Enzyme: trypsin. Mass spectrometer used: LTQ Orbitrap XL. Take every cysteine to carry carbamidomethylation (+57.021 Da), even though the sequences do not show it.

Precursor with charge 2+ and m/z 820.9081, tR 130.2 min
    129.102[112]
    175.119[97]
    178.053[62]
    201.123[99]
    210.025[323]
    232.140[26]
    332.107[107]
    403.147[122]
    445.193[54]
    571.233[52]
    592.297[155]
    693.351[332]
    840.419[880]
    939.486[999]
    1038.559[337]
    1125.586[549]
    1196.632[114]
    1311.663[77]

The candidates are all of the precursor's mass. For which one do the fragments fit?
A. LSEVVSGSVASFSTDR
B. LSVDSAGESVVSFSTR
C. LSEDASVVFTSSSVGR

C, LSEDASVVFTSSSVGR. b and y ion matches: 3 for A, 2 for B and 12 for C.

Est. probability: 99%
Labelled peaks:
175.12 → y1
201.12 → b2
232.14 → y2
332.11 → int SED
403.15 → int SEDA
445.19 → b4
592.30 → y6
693.35 → y7
840.42 → y8
939.49 → y9
1038.56 → y10
1125.59 → y11
1196.63 → y12
1311.66 → y13